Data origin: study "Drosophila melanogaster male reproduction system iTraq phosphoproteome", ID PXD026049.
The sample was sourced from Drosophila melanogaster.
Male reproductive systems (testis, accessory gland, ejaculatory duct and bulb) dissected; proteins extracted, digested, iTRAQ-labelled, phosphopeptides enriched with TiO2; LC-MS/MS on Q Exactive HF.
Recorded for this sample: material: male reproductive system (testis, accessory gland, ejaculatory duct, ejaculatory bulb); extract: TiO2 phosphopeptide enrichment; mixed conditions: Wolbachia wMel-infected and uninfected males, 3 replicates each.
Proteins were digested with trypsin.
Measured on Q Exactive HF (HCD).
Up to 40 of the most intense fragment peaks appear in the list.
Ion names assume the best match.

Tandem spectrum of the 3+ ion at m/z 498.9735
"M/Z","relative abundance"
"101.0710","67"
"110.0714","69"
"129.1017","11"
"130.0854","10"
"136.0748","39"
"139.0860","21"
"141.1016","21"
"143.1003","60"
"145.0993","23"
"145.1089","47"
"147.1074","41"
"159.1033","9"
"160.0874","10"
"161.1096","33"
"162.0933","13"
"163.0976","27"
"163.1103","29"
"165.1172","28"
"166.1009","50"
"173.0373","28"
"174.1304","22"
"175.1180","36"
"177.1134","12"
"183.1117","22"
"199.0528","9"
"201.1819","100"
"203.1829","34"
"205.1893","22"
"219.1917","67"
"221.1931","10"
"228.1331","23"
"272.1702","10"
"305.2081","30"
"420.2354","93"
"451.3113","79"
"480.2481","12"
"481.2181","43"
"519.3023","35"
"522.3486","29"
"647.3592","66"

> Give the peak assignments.
imm Q 101.0710
intact tag 305.2081
b1 420.2354
y1 451.3113
b2 519.3023
y2 522.3486
b3 647.3592

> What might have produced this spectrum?
[iTRAQ8plex]-DVQVQVAK[iTRAQ8plex], 0.95

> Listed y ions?
y1 and y2.

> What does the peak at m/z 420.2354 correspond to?
For m/z 420.2354, the assignment is b1: the first residue (D), charge 1+.

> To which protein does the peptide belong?
Thioredoxin-related transmembrane protein 1 (Dmel\CG5554, A0A0B4LHC9), residues 82 to 89.